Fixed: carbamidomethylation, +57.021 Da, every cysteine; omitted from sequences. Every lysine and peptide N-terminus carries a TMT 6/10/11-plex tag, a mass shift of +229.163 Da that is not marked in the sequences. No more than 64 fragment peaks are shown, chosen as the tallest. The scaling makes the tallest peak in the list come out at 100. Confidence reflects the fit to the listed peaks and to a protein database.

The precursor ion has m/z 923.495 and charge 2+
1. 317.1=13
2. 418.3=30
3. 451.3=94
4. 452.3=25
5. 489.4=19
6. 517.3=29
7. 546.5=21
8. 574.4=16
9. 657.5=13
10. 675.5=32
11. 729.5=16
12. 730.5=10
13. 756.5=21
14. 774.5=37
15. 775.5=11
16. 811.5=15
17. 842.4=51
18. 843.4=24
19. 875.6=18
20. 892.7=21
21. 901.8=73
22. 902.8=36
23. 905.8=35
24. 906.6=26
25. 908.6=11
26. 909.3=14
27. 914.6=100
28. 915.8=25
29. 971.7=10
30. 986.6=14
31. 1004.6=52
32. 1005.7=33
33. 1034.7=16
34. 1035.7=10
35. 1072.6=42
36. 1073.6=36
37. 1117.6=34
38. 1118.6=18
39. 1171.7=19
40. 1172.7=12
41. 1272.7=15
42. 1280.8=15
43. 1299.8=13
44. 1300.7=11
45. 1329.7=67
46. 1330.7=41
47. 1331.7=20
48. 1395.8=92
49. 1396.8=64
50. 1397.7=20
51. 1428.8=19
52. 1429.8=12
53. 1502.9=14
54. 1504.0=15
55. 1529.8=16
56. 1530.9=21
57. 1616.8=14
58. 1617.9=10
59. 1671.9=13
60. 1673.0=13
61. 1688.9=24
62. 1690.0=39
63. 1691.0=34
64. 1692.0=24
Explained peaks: 317.1 (b1), 418.3 (b2), 451.3 (y3), 452.3 (y3+i), 489.4 (a3), 517.3 (b3), 574.4 (b4), 657.5 (b5-18), 675.5 (b5), 729.5 (y5), 756.5 (b6-18 or y13-18(2+)), 774.5 (b6), 775.5 (b6+i), 842.4 (y6), 843.4 (y6+i), 875.6 (b7), 914.6 (prec-18(2+)), 971.7 (y7), 986.6 (b8-18), 1004.6 (b8), 1005.7 (b8+i), 1072.6 (y8), 1117.6 (b9), 1118.6 (b9+i), 1171.7 (y9), 1172.7 (y9+i), 1272.7 (y10), 1280.8 (b10), 1329.7 (y11), 1330.7 (y11+i), 1395.8 (b11), 1396.8 (b11+i), 1428.8 (y12), 1429.8 (y12+i), 1529.8 (y13), 1671.9 (b13), 1673.0 (b13+i)
Peptide: STVGTVTEIYDYLR
Est. probability: 99%
PTMs: only the fixed ones; Formula: C80[13C]4H133N18[15N]O27; Matched intensity: 65%; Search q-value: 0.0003; Protein: UvrABC system protein A (uvrA, Q31PZ0); Precursor neutral mass: 1844.975 Da

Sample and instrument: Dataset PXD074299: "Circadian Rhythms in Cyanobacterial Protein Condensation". The sample under study is from Synechococcus elongatus PCC 7942 = FACHB-805. Conditions of this sample: strain: PCC 7942; time: dawn; extract: insoluble pellet fraction. Digestion enzyme: trypsin. Instrument used: Orbitrap Fusion Lumos. Fragmentation used: CID. Low-resolution MS/MS; allow 0.5 m/z on fragment masses.